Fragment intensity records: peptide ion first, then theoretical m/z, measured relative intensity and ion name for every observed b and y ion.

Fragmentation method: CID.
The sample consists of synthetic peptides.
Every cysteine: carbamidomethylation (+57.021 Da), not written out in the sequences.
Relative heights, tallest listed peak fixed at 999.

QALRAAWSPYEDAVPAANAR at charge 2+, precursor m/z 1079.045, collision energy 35
<p m="313.187" h="1"/> "b3"
<p m="360.199" h="9"/> "y3"
<p m="431.236" h="10"/> "y4"
<p m="469.288" h="25"/> "b4"
<p m="502.273" h="6"/> "y5"
<p m="507.254" h="15"/> "y10^2"
<p m="540.325" h="33"/> "b5"
<p m="599.326" h="185"/> "y6"
<p m="611.362" h="9"/> "b6"
<p m="637.312" h="7"/> "y12^2"
<p m="637.320" h="7"/> "b11^2"
<p m="680.828" h="7"/> "y13^2"
<p m="698.394" h="38"/> "y7"
<p m="769.432" h="999"/> "y8"
<p m="773.868" h="6"/> "y14^2"
<p m="797.442" h="40"/> "b7"
<p m="809.386" h="1"/> "y15^2"
<p m="884.458" h="153"/> "y9"
<p m="884.474" h="153"/> "b8"
<p m="899.450" h="7"/> "b17^2"
<p m="922.956" h="1"/> "y17^2"
<p m="956.471" h="4"/> "b18^2"
<p m="991.990" h="6"/> "b19^2"
<p m="1013.501" h="25"/> "y10"
<p m="1144.590" h="10"/> "b10"
<p m="1176.564" h="9"/> "y11"
<p m="1273.617" h="164"/> "y12"
<p m="1273.632" h="164"/> "b11"
<p m="1360.649" h="74"/> "y13"
<p m="1388.659" h="333"/> "b12"
<p m="1459.696" h="9"/> "b13"
<p m="1546.729" h="23"/> "y14"
<p m="1558.765" h="60"/> "b14"
<p m="1617.766" h="17"/> "y15"
<p m="1655.818" h="1"/> "b15"
<p m="1688.803" h="34"/> "y16"
<p m="1726.855" h="2"/> "b16"
<p m="1797.892" h="4"/> "b17"
<p m="1844.904" h="1"/> "y17"
<p m="1957.988" h="4"/> "y18"
<p m="1982.972" h="1"/> "b19"

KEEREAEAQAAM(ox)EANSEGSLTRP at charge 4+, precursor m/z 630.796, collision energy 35
<p m="181.768" h="12"/> "b4^3"
<p m="187.113" h="17"/> "y3^2"
<p m="194.097" h="4"/> "b3^2"
<p m="224.782" h="20"/> "b5^3"
<p m="248.461" h="22"/> "b6^3"
<p m="258.145" h="59"/> "b2"
<p m="272.148" h="209"/> "b4^2"
<p m="272.172" h="209"/> "y2"
<p m="287.171" h="26"/> "y5^2"
<p m="291.475" h="21"/> "b7^3"
<p m="315.154" h="65"/> "b8^3"
<p m="315.682" h="65"/> "y6^2"
<p m="372.188" h="67"/> "b6^2"
<p m="373.219" h="399"/> "y3"
<p m="380.203" h="42"/> "y7^2"
<p m="387.187" h="71"/> "b3"
<p m="405.198" h="60"/> "b11^3"
<p m="423.719" h="107"/> "y8^2"
<p m="454.210" h="137"/> "b12^3"
<p m="472.228" h="124"/> "b8^2"
<p m="486.303" h="349"/> "y4"
<p m="497.224" h="476"/> "b13^3"
<p m="516.259" h="145"/> "y10^2"
<p m="520.903" h="800"/> "b14^3"
<p m="536.257" h="250"/> "b9^2"
<p m="543.289" h="146"/> "b4"
<p m="558.918" h="639"/> "b15^3"
<p m="571.775" h="308"/> "b10^2"
<p m="573.336" h="512"/> "y5"
<p m="580.781" h="177"/> "y11^2"
<p m="587.928" h="999"/> "b16^3"
<p m="607.294" h="457"/> "b11^2"
<p m="630.357" h="9"/> "y6"
<p m="649.950" h="182"/> "b18^3"
<p m="654.298" h="91"/> "y12^2"
<p m="672.331" h="65"/> "b5"
<p m="678.961" h="407"/> "b19^3"
<p m="716.655" h="441"/> "b20^3"
<p m="725.336" h="66"/> "y14^2"
<p m="743.368" h="218"/> "b6"
<p m="745.333" h="697"/> "b13^2"
<p m="750.338" h="292"/> "b21^3"
<p m="755.013" h="89"/> "y21^3"
<p m="759.400" h="192"/> "y7"
<p m="780.852" h="669"/> "b14^2"
<p m="789.365" h="148"/> "y15^2"
<p m="798.028" h="306"/> "y22^3"
<p m="824.883" h="104"/> "y16^2"
<p m="837.873" h="546"/> "b15^2"
<p m="846.432" h="260"/> "y8"
<p m="872.411" h="549"/> "b7"
<p m="881.389" h="620"/> "b16^2"
<p m="889.405" h="74"/> "y17^2"
<p m="943.448" h="119"/> "b8"
<p m="945.910" h="121"/> "b17^2"
<p m="960.474" h="108"/> "y9"
<p m="974.421" h="100"/> "b18^2"
<p m="989.445" h="15"/> "y19^2"
<p m="1017.937" h="68"/> "b19^2"
<p m="1031.512" h="43"/> "y10"
<p m="1067.495" h="21"/> "y20^2"
<p m="1071.506" h="13"/> "b9"
<p m="1074.479" h="67"/> "b20^2"
<p m="1142.544" h="11"/> "b10"
<p m="1160.554" h="3"/> "y11"
<p m="1203.053" h="2"/> "b22^2"
<p m="1213.581" h="5"/> "b11"
<p m="1449.664" h="1"/> "y14"

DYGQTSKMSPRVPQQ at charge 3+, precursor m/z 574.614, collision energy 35
<p m="275.135" h="9"/> "y2"
<p m="279.098" h="20"/> "b2"
<p m="314.182" h="4"/> "y5^2"
<p m="336.119" h="8"/> "b3"
<p m="362.709" h="27"/> "y6^2"
<p m="372.188" h="37"/> "y3"
<p m="390.680" h="11"/> "b7^2"
<p m="406.225" h="11"/> "y7^2"
<p m="456.200" h="21"/> "b8^2"
<p m="464.178" h="15"/> "b4"
<p m="471.256" h="17"/> "y4"
<p m="499.716" h="100"/> "b9^2"
<p m="535.792" h="65"/> "y9^2"
<p m="548.242" h="62"/> "b10^2"
<p m="565.225" h="97"/> "b5"
<p m="579.308" h="5"/> "y10^2"
<p m="626.293" h="33"/> "b11^2"
<p m="627.357" h="16"/> "y5"
<p m="629.832" h="56"/> "y11^2"
<p m="675.827" h="170"/> "b12^2"
<p m="693.862" h="999"/> "y12^2"
<p m="722.372" h="174"/> "y13^2"
<p m="724.354" h="136"/> "b13^2"
<p m="724.410" h="136"/> "y6"
<p m="780.352" h="36"/> "b7"
<p m="788.383" h="772"/> "b14^2"
<p m="803.904" h="12"/> "y14^2"
<p m="811.442" h="17"/> "y7"
<p m="911.393" h="10"/> "b8"
<p m="942.483" h="3"/> "y8"
<p m="998.425" h="17"/> "b9"
<p m="1070.578" h="1"/> "y9"
<p m="1575.758" h="1"/> "b14"

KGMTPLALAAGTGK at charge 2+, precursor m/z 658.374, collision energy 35
<p m="186.124" h="5"/> "b2"
<p m="204.134" h="23"/> "y2"
<p m="305.182" h="34"/> "y3"
<p m="309.184" h="11"/> "y7^2"
<p m="317.164" h="26"/> "b3"
<p m="350.197" h="1"/> "b7^2"
<p m="362.203" h="79"/> "y4"
<p m="401.245" h="73"/> "y9^2"
<p m="418.212" h="164"/> "b4"
<p m="433.241" h="118"/> "y5"
<p m="442.257" h="21"/> "b9^2"
<p m="449.771" h="31"/> "y10^2"
<p m="477.776" h="7"/> "b10^2"
<p m="500.295" h="5"/> "y11^2"
<p m="504.278" h="175"/> "y6"
<p m="506.286" h="8"/> "b11^2"
<p m="515.265" h="7"/> "b5"
<p m="556.810" h="13"/> "b12^2"
<p m="585.321" h="25"/> "b13^2"
<p m="594.326" h="28"/> "y13^2"
<p m="617.362" h="107"/> "y7"
<p m="628.349" h="51"/> "b6"
<p m="688.399" h="101"/> "y8"
<p m="699.386" h="62"/> "b7"
<p m="801.483" h="49"/> "y9"
<p m="812.470" h="111"/> "b8"
<p m="883.507" h="113"/> "b9"
<p m="898.536" h="999"/> "y10"
<p m="954.544" h="109"/> "b10"
<p m="999.583" h="230"/> "y11"
<p m="1011.566" h="51"/> "b11"
<p m="1112.613" h="95"/> "b12"
<p m="1130.624" h="71"/> "y12"
<p m="1169.635" h="97"/> "b13"
<p m="1187.645" h="392"/> "y13"

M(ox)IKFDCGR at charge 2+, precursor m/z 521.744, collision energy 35
<p m="175.119" h="52"/> "y1"
<p m="232.140" h="10"/> "y2"
<p m="254.103" h="6"/> "y4^2"
<p m="261.127" h="101"/> "b2"
<p m="327.637" h="84"/> "y5^2"
<p m="389.222" h="66"/> "b3"
<p m="392.171" h="999"/> "y3"
<p m="406.177" h="15"/> "b6^2"
<p m="434.688" h="16"/> "b7^2"
<p m="448.226" h="72"/> "y7^2"
<p m="507.198" h="276"/> "y4"
<p m="536.290" h="47"/> "b4"
<p m="651.317" h="432"/> "b5"
<p m="654.266" h="831"/> "y5"
<p m="782.361" h="552"/> "y6"
<p m="811.348" h="12"/> "b6"
<p m="868.369" h="28"/> "b7"
<p m="895.445" h="52"/> "y7"

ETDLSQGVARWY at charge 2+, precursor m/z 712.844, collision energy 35
<p m="231.098" h="12"/> "b2"
<p m="346.124" h="54"/> "b3"
<p m="368.160" h="322"/> "y2"
<p m="376.198" h="1"/> "y6^2"
<p m="440.227" h="7"/> "y7^2"
<p m="459.209" h="57"/> "b4"
<p m="483.743" h="17"/> "y8^2"
<p m="524.262" h="592"/> "y3"
<p m="529.267" h="354"/> "b10^2"
<p m="540.285" h="21"/> "y9^2"
<p m="546.241" h="61"/> "b5"
<p m="595.299" h="999"/> "y4"
<p m="597.799" h="34"/> "y10^2"
<p m="622.307" h="743"/> "b11^2"
<p m="648.323" h="15"/> "y11^2"
<p m="674.299" h="94"/> "b6"
<p m="694.367" h="210"/> "y5"
<p m="731.321" h="28"/> "b7"
<p m="751.389" h="616"/> "y6"
<p m="830.389" h="238"/> "b8"
<p m="879.447" h="272"/> "y7"
<p m="901.426" h="151"/> "b9"
<p m="966.479" h="437"/> "y8"
<p m="1057.527" h="755"/> "b10"
<p m="1079.563" h="50"/> "y9"
<p m="1194.590" h="56"/> "y10"
<p m="1243.607" h="41"/> "b11"
<p m="1295.638" h="1"/> "y11"

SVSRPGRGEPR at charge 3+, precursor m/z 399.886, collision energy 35
<p m="175.119" h="198"/> "y1"
<p m="187.108" h="127"/> "b2"
<p m="201.111" h="6"/> "y3^2"
<p m="215.624" h="18"/> "b4^2"
<p m="264.150" h="13"/> "b5^2"
<p m="272.172" h="844"/> "y2"
<p m="274.140" h="124"/> "b3"
<p m="292.661" h="7"/> "b6^2"
<p m="307.672" h="33"/> "y5^2"
<p m="336.183" h="18"/> "y6^2"
<p m="370.712" h="340"/> "b7^2"
<p m="384.709" h="370"/> "y7^2"
<p m="430.241" h="102"/> "b4"
<p m="458.236" h="221"/> "y4"
<p m="463.744" h="999"/> "b9^2"
<p m="506.276" h="146"/> "y9^2"
<p m="512.270" h="130"/> "b10^2"
<p m="527.294" h="17"/> "b5"
<p m="555.810" h="10"/> "y10^2"
<p m="584.315" h="26"/> "b6"
<p m="740.416" h="16"/> "b7"
<p m="768.411" h="10"/> "y7"

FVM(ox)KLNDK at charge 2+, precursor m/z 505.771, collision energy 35
<p m="147.113" h="121"/> "y1"
<p m="245.137" h="44"/> "y4^2"
<p m="247.144" h="272"/> "b2"
<p m="262.140" h="160"/> "y2"
<p m="309.184" h="10"/> "y5^2"
<p m="375.204" h="62"/> "b6^2"
<p m="376.183" h="249"/> "y3"
<p m="382.702" h="922"/> "y6^2"
<p m="394.180" h="221"/> "b3"
<p m="432.236" h="515"/> "y7^2"
<p m="432.718" h="515"/> "b7^2"
<p m="489.267" h="913"/> "y4"
<p m="522.274" h="101"/> "b4"
<p m="617.362" h="355"/> "y5"
<p m="635.359" h="187"/> "b5"
<p m="749.401" h="189"/> "b6"
<p m="764.397" h="999"/> "y6"
<p m="863.466" h="389"/> "y7"
<p m="864.428" h="567"/> "b7"

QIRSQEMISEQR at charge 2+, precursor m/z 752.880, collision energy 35
<p m="242.150" h="13"/> "b2"
<p m="303.178" h="679"/> "y2"
<p m="382.192" h="16"/> "y6^2"
<p m="398.251" h="91"/> "b3"
<p m="432.220" h="41"/> "y3"
<p m="437.216" h="25"/> "b7^2"
<p m="485.283" h="68"/> "b4"
<p m="510.743" h="7"/> "y8^2"
<p m="519.252" h="262"/> "y4"
<p m="537.274" h="6"/> "b9^2"
<p m="554.259" h="15"/> "y9^2"
<p m="601.795" h="24"/> "b10^2"
<p m="613.342" h="79"/> "b5"
<p m="632.309" h="263"/> "y10^2"
<p m="632.336" h="263"/> "y5"
<p m="688.851" h="170"/> "y11^2"
<p m="742.384" h="214"/> "b6"
<p m="763.377" h="407"/> "y6"
<p m="873.425" h="122"/> "b7"
<p m="892.419" h="149"/> "y7"
<p m="986.509" h="337"/> "b8"
<p m="1020.478" h="103"/> "y8"
<p m="1073.541" h="124"/> "b9"
<p m="1107.510" h="343"/> "y9"
<p m="1202.583" h="999"/> "b10"
<p m="1263.611" h="6"/> "y10"
<p m="1330.642" h="188"/> "b11"

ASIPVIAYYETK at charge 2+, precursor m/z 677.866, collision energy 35
<p m="248.160" h="14"/> "y2"
<p m="272.160" h="26"/> "b3"
<p m="369.213" h="3"/> "b4"
<p m="377.203" h="14"/> "y3"
<p m="468.282" h="22"/> "b5"
<p m="493.763" h="3"/> "y8^2"
<p m="540.266" h="59"/> "y4"
<p m="542.290" h="999"/> "y9^2"
<p m="581.366" h="38"/> "b6"
<p m="598.832" h="213"/> "y10^2"
<p m="652.403" h="34"/> "b7"
<p m="703.330" h="100"/> "y5"
<p m="774.367" h="132"/> "y6"
<p m="815.466" h="33"/> "b8"
<p m="887.451" h="99"/> "y7"
<p m="978.529" h="7"/> "b9"
<p m="986.519" h="19"/> "y8"
<p m="1083.572" h="922"/> "y9"
<p m="1107.572" h="20"/> "b10"
<p m="1196.656" h="16"/> "y10"
<p m="1208.620" h="7"/> "b11"

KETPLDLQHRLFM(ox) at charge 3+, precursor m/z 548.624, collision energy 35
<p m="166.053" h="64"/> "y1"
<p m="180.100" h="1"/> "b3^2"
<p m="258.145" h="39"/> "b2"
<p m="285.168" h="1"/> "b5^2"
<p m="291.657" h="1"/> "y4^2"
<p m="313.122" h="152"/> "y2"
<p m="359.193" h="53"/> "b3"
<p m="360.187" h="218"/> "y5^2"
<p m="399.224" h="41"/> "b7^2"
<p m="424.216" h="46"/> "y6^2"
<p m="426.206" h="45"/> "y3"
<p m="456.245" h="17"/> "b4"
<p m="463.253" h="110"/> "b8^2"
<p m="480.758" h="999"/> "y7^2"
<p m="531.783" h="117"/> "b9^2"
<p m="538.271" h="88"/> "y8^2"
<p m="569.329" h="31"/> "b5"
<p m="582.307" h="232"/> "y4"
<p m="594.813" h="31"/> "y9^2"
<p m="609.833" h="105"/> "b10^2"
<p m="643.340" h="338"/> "y10^2"
<p m="666.375" h="295"/> "b11^2"
<p m="684.356" h="501"/> "b6"
<p m="719.366" h="503"/> "y5"
<p m="739.909" h="649"/> "b12^2"
<p m="758.385" h="801"/> "y12^2"
<p m="797.440" h="86"/> "b7"
<p m="847.424" h="115"/> "y6"
<p m="925.499" h="56"/> "b8"
<p m="960.508" h="32"/> "y7"
<p m="1075.535" h="12"/> "y8"
<p m="1188.619" h="6"/> "y9"
<p m="1285.672" h="8"/> "y10"